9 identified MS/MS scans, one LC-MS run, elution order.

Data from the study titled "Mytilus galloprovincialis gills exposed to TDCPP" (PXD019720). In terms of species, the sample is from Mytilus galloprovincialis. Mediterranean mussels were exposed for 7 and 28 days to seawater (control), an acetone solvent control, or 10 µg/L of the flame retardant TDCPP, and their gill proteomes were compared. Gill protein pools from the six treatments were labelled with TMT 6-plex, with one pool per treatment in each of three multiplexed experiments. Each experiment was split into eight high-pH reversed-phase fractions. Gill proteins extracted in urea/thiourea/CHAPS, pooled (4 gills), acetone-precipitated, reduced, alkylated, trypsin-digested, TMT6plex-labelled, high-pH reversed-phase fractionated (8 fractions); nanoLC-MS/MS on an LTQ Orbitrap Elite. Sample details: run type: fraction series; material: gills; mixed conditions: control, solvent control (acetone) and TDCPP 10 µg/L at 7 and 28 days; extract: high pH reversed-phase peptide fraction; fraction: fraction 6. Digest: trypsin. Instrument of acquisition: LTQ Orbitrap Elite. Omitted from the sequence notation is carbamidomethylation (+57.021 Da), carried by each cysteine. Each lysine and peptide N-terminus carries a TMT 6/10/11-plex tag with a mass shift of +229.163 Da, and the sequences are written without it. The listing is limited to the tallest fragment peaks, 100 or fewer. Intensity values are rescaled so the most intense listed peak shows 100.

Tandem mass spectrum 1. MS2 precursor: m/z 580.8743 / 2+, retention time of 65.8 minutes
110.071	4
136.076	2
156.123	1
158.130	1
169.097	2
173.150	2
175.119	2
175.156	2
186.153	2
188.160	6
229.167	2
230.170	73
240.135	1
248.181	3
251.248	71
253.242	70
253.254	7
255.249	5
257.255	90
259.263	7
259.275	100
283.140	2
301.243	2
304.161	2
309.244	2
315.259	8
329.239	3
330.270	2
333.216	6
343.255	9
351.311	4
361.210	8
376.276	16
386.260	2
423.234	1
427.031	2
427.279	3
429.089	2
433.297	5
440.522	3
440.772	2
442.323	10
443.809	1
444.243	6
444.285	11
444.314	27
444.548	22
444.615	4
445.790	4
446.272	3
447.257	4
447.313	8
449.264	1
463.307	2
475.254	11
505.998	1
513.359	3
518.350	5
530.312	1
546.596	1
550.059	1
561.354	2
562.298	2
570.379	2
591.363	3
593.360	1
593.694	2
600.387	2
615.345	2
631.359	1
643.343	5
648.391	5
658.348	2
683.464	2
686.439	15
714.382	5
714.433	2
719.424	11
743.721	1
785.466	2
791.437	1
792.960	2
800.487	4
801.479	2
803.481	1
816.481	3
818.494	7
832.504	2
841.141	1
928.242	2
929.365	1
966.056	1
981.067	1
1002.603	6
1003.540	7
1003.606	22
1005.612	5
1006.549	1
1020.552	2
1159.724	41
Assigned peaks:
y_1+ +K	376.276
y_2+ +A	447.313
y_3+ +N	561.354
y_4+ +S	648.391
y_5+ +A	719.424
y_6+ +V	818.494
b_1+ +I	343.255
b_2+ +V	442.323
b_3+ +A	513.359
b_4+ +S	600.387
b_5+ +N	714.433
b_6+ +A	785.466
y_4-NH3+	631.359
y_6-H2O+	800.487
a_1+	315.259
a_5+	686.439
cleaved tag	230.170
Sequence: IVASNAK - 90%
Matched intensity: 21%
Order not shown by the fragments: none

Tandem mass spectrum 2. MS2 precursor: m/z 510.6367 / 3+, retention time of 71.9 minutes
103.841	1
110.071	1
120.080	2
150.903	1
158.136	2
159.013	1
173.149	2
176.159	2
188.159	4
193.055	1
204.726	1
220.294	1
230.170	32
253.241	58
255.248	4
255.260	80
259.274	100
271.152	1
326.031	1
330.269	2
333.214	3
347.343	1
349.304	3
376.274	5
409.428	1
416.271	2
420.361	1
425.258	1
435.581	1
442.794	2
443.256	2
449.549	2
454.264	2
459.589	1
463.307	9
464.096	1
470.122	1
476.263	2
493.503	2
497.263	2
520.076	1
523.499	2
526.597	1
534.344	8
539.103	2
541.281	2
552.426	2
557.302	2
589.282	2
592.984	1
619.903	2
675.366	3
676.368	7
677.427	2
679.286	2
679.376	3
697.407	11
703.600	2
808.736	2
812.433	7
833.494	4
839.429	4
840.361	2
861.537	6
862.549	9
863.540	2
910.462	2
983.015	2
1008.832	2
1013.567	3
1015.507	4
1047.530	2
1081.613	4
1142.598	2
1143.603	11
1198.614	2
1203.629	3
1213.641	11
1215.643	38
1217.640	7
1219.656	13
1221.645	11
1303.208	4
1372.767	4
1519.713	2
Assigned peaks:
y_1+ +K	376.274
y_2+ +S	463.307
y_3+ +A	534.344
y_4+ +Y	697.407
y_5+ +D	812.433
b_3+ +MKD	833.494
a_1+	333.214
cleaved tag	230.170
Sequence: MKDYASK - 90%
Matched intensity: 14%
Order not shown by the fragments: M1-K2

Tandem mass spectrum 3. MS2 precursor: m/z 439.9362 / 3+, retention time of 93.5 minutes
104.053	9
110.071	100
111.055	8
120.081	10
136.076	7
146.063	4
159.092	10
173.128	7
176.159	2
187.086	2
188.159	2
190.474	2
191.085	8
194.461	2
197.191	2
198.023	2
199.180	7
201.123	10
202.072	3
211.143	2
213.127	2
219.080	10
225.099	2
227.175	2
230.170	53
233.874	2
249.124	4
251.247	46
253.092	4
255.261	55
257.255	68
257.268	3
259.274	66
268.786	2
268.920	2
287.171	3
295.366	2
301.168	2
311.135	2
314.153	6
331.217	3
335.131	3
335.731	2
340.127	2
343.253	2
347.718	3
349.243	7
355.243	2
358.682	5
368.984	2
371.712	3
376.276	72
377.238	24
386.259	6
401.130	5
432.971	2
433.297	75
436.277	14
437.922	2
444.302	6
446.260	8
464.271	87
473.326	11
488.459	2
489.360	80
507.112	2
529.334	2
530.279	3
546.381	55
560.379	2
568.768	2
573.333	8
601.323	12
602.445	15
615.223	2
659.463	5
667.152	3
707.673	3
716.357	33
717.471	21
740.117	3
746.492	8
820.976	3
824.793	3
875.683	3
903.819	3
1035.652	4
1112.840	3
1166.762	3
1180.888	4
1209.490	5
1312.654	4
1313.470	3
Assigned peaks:
y_1+ +K	376.276
y_2+ +L	489.360
y_3+ +I	602.445
y_4+ +D	717.471
b_1+ +F	377.238
b_2+ +S	464.271
b_3+ +H	601.323
b_3++	301.168
b_4+ +D	716.357
b_4++	358.682
b_2-H2O+	446.260
a_1+	349.243
a_2+	436.277
a_3+	573.333
int(IL-CO)	199.180
int(SH)	225.099
int(IL)	227.175
int(HD)	253.092
int(SHD)	340.127
Imm-H	110.071
Imm-F	120.081
cleaved tag	230.170
Sequence: FSHDILK - 99%
Matched intensity: 48%
Order not shown by the fragments: none

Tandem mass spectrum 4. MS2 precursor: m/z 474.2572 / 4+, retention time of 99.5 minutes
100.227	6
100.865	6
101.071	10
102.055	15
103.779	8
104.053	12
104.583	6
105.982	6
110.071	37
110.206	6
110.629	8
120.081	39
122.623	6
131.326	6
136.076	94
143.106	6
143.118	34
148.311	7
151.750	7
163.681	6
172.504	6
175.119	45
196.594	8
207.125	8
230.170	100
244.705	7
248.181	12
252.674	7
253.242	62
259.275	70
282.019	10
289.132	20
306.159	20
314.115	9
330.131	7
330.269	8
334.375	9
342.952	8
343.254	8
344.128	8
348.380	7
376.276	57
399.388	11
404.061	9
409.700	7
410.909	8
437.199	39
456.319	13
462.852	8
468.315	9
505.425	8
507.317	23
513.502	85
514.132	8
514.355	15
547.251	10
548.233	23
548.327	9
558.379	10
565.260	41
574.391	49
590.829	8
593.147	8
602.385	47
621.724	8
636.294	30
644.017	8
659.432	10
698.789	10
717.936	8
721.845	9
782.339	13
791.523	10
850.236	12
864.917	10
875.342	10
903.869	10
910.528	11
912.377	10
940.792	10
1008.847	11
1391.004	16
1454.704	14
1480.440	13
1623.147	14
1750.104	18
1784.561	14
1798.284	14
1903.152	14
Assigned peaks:
y_1+ +R	175.119
y_2+ +M	306.159
y_3+ +M	437.199
y_4+ +Q	565.260
y_5+ +A	636.294
b_5++	548.327
y_2-NH3+	289.132
y_4-H2O+	547.251
y_4-NH3+	548.233
Imm-Q	101.071
Imm-E	102.055
Imm-M	104.053
Imm-H	110.071
Imm-Y	136.076
cleaved tag	230.170
Sequence: HKLEEYAQMMR - 99%
Matched intensity: 32%
Order not shown by the fragments: H1-E5

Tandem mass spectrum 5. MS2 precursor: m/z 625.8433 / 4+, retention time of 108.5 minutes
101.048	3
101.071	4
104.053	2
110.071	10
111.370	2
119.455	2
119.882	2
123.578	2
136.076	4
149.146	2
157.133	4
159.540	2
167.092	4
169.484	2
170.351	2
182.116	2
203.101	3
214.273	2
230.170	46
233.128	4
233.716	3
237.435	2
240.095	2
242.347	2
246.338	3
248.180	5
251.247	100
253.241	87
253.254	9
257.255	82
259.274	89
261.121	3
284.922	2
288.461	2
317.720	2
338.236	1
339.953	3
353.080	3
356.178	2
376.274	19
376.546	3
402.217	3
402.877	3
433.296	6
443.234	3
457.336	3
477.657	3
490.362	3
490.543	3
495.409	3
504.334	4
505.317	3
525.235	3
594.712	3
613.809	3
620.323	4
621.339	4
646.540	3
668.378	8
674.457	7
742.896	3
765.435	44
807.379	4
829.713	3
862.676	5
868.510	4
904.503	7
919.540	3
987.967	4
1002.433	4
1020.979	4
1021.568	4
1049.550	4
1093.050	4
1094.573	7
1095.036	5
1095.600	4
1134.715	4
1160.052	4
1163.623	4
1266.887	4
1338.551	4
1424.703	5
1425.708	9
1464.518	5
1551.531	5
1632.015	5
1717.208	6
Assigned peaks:
y_1+ +K	376.274
y_2+ +E	505.317
y_3+ +Y	668.378
y_4+ +P	765.435
b_2+ +KS	674.457
y_5-NH3+	904.503
prec-H2O++++	621.339
Imm-Q	101.071
Imm-M	104.053
Imm-Y	136.076
cleaved tag	230.170
Sequence: KSMDESMQALRPYEK - 90%
Matched intensity: 19%
Order not shown by the fragments: K1-S2, M3-R11

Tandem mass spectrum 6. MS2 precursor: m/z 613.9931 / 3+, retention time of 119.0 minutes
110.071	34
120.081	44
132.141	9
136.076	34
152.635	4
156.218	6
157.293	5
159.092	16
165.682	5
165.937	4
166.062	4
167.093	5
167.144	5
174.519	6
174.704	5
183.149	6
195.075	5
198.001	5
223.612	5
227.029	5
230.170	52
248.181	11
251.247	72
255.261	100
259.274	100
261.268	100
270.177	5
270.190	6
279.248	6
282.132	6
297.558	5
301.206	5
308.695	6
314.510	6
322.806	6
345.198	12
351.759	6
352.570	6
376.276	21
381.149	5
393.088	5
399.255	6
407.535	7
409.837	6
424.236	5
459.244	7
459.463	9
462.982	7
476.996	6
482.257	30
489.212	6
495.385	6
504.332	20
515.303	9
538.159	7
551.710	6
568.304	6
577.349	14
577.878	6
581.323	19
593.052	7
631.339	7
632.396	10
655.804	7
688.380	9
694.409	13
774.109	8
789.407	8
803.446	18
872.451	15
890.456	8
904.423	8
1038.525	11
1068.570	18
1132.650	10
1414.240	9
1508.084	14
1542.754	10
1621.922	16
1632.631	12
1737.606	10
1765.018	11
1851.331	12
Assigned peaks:
y_1+ +K	376.276
y_4+ +SGG	577.349
y_6+ +PE	803.446
b_3+ +SQW	631.339
b_5+ +SA	789.407
b_6+ +T	890.456
y_5-H2O+	688.380
b_6-H2O+	872.451
Imm-F	120.081
Imm-W	159.092
cleaved tag	230.170
Sequence: SQWSATFPESGGK - 90%
Matched intensity: 18%
Order not shown by the fragments: S1-W3, S4-A5, P8-E9, S10-G12

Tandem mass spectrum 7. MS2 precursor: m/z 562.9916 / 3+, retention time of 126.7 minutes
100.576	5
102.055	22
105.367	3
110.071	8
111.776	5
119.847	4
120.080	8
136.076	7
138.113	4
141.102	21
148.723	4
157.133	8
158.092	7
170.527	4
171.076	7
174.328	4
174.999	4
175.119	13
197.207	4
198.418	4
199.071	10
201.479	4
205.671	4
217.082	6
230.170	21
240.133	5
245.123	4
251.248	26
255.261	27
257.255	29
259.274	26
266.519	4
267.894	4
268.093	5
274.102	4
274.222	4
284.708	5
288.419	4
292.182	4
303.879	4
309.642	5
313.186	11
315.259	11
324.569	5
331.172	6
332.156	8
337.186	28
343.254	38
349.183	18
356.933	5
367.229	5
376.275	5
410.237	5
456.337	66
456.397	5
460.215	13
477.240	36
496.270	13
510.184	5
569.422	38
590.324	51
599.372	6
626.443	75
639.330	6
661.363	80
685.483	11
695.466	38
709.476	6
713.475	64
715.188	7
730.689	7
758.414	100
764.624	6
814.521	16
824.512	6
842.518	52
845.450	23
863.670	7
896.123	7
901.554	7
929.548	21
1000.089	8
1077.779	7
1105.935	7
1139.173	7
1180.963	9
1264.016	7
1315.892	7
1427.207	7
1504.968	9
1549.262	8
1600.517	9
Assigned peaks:
y_1+ +R	175.119
y_3+ +SS	349.183
y_4+ +Q	477.240
y_5+ +I	590.324
y_6+ +A	661.363
y_7+ +P	758.414
y_8+ +S	845.450
b_1+ +L	343.254
b_2+ +L	456.337
b_3+ +L	569.422
b_4+ +G	626.443
b_5+ +S	713.475
b_6+ +E	842.518
b_7+ +S	929.548
y_1-NH3+	158.092
y_2-NH3+	245.123
y_3-H2O+	331.172
y_3-NH3+	332.156
y_4-NH3+	460.215
b_5-H2O+	695.466
b_6-H2O+	824.512
a_1+	315.259
a_5+	685.483
a_6+	814.521
a_7+	901.554
int(SE-H2O)	199.071
int(SE)	217.082
int(GSE)	274.102
int(AIQ)	313.186
int(PAIQ)	410.237
Imm-E	102.055
cleaved tag	230.170
Sequence: LLLGSESPAIQSSR - 99%
Matched intensity: 65%
Order not shown by the fragments: none

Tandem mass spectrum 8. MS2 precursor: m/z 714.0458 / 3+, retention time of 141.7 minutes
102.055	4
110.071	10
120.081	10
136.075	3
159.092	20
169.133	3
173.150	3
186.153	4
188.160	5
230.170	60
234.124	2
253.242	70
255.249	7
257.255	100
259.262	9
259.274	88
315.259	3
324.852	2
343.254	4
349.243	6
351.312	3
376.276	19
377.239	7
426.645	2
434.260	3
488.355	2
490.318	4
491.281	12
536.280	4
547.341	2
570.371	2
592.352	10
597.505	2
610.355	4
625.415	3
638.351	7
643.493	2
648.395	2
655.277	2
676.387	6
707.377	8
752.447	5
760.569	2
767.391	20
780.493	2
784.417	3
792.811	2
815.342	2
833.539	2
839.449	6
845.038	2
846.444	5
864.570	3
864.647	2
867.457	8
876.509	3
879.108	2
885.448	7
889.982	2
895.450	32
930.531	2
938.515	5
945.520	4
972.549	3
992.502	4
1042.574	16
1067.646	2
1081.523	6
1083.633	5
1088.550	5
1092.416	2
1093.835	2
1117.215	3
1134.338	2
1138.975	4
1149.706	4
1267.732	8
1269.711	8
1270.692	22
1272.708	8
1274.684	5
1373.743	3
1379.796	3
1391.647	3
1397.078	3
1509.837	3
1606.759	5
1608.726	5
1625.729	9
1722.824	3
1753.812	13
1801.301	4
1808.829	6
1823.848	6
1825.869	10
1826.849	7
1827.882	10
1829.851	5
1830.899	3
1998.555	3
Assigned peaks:
y_1+ +K	376.276
y_3+ +SE	592.352
y_4+ +D	707.377
y_9+	1373.743
b_1+ +F	377.239
b_2+ +N	491.281
b_3+ +F	638.351
b_4+ +E	767.391
b_5+ +Q	895.450
b_6+ +W	1081.523
y_5-NH3+	846.444
y_6-NH3+	945.520
y_7-NH3+	1042.574
a_1+	349.243
a_3+	610.355
a_5+	867.457
Imm-E	102.055
Imm-F	120.081
Imm-W	159.092
cleaved tag	230.170
Sequence: FNFEQWPVRDSEK - 99%
Matched intensity: 31%
Order not shown by the fragments: P7-R9, S11-E12

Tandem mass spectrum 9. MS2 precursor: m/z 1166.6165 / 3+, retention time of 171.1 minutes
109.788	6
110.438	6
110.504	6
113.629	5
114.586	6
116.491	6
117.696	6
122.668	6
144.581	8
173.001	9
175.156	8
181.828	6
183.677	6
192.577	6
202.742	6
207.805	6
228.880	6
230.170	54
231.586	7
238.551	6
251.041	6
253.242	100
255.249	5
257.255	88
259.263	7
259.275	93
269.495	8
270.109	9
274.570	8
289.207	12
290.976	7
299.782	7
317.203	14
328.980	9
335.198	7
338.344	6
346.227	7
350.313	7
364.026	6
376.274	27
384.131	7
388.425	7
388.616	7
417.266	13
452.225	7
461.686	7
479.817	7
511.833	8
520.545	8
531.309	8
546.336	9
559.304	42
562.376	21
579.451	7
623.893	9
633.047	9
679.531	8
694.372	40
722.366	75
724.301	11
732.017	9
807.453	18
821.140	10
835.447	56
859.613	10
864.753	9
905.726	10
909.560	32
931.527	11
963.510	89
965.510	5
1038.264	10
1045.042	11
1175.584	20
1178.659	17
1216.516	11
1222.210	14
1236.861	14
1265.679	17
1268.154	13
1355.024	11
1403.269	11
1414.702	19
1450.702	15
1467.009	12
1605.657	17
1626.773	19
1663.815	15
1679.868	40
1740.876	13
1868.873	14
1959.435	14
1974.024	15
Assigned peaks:
y_1+ +K	376.274
y_3+ +SV	562.376
y_6+ +FSI	909.560
y_9+ +PGD	1178.659
y_10+ +S	1265.679
y_14+	1679.868
y_22++	1268.154
b_1+ +S	317.203
b_4+ +GAN	559.304
b_5+ +Y	722.366
b_6+ +I	835.447
b_7+ +Q	963.510
b_9+ +PD	1175.584
b_12+ +GAF	1450.702
a_1+	289.207
a_2+	346.227
a_3+	417.266
a_4+	531.309
a_5+	694.372
a_6+	807.453
int(PDG)	270.109
cleaved tag	230.170
Sequence: SGANYIQPDGAFLVRPSETSPGDFSISVK - 90%
Matched intensity: 42%
Order not shown by the fragments: G2-N4, P8-D9, G10-F12, L13-R15, P16-T19, P21-D23, F24-I26, S27-V28